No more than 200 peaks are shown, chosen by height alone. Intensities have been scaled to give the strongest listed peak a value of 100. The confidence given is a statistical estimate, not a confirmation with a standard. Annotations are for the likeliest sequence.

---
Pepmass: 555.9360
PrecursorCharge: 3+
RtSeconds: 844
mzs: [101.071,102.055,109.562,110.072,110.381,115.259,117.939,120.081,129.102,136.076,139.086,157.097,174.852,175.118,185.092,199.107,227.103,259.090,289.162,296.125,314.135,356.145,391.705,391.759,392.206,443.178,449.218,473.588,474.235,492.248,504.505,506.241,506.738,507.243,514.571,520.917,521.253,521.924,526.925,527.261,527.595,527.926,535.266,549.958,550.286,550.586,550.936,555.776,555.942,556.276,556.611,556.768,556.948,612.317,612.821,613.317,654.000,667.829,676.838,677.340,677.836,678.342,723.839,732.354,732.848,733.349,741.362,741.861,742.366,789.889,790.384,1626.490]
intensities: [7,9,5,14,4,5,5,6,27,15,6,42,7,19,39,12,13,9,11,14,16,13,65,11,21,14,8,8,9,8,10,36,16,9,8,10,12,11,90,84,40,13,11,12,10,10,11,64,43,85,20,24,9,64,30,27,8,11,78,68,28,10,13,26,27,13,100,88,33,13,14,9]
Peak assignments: 175.118: y1; 289.162: y2; 391.705: y6^2; 449.218: y7^2; 506.241: y8^2; 612.317: y10^2; 676.838: y11^2; 741.362: y12^2; 789.889: y13^2; 526.925: y13^3; 185.092: b2; 314.135: b3; 443.178: b4; 667.829: y11-H2O^2; 732.354: y12-H2O^2; 732.848: y12-NH3^2; 296.125: b3-H2O; 157.097: a2; 555.942: p^3; 199.107: internal PE-CO; 227.103: internal PE; 356.145: internal PEE; 102.055: imm. E; 110.072: imm. H; 392.206: y6^2+i; 506.738: y8^2+i; 507.243: y8^2+2i; 527.261: y13^3+i; 527.595: y13^3+2i; 527.926: y13^3+3i; 556.276: p^3+i; 556.611: p^3+2i; 556.948: p^3+3i; 612.821: y10^2+i; 613.317: y10^2+2i; 677.340: y11^2+i; 677.836: y11^2+2i; 678.342: y11^2+3i; 733.349: y12-NH3^2+i; 741.861: y12^2+i; 742.366: y12^2+2i; 790.384: y13^2+i
Plausible peptides: {"SPEELVNDHARENR": "very strong, 99%"}
Calculated mass: 1664.7867 Da | Error: -0.3 ppm | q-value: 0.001 | Protein: Sperm protein associated with the nucleus on the X chromosome C (SPANXC, Q9NY87) | Location: 63-76 | Species: Homo sapiens | Precursor neutral mass: 1664.786 Da | Specificity: one end was not made by the enzyme | Order taken from the database: L5-V6, H9-E12

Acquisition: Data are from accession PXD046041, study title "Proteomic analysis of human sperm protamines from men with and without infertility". organism=Homo sapiens. Conditions of this sample: material: sperm; extract: acid-extracted protamines, gel bands of protamine 1 and 2. Proteins were digested with trypsin. Spectra from Orbitrap Fusion Lumos.